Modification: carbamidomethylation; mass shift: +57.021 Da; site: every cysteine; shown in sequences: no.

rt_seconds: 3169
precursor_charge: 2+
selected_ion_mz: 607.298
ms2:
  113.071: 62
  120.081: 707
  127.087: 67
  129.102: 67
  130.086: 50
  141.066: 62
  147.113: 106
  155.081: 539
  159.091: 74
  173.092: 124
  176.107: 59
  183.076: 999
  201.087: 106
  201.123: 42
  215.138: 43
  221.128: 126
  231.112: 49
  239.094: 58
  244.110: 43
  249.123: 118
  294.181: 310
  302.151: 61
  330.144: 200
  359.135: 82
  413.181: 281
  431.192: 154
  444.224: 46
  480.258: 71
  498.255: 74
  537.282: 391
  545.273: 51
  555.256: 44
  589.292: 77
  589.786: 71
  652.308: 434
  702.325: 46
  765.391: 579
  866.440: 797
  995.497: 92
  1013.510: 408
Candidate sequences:
1. (+42.01)-SAFTLDGWFK (99%)
Molecular formula: C59H80N12O16; Calculated mass: 1212.5815 Da; Matched intensity: 80%; Cleavages seen: 8 of 9; From protein: Malonate--CoA ligase ACSF3, mitochondrial (ACSF3, Q4G176); Taxon: Homo sapiens; Precursor neutral mass: 1212.581 Da
Explained peaks:
mz,ion
183.076,b2-H2O
866.440,y7
120.081,immonium F
765.391,y6
652.308,y5
1013.510,y8
537.282,y4
294.181,y2
330.144,b3-H2O
431.192,b4-H2O
221.128,int(FT-CO)
173.092,a2
249.123,int(FT)
147.113,y1
201.087,b2
995.497,y8-H2O
359.135,int(DGW)
498.255,y8-H2O²⁺
159.091,immonium W
480.258,y3
129.102,y1-H2O
130.086,y1-NH3
231.112,int(FT-H2O)
215.138,int(TL)
244.110,int(GW)

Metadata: The sample was taken from Homo sapiens. The peptides come from proteins digested with trypsin. Fragmented by HCD.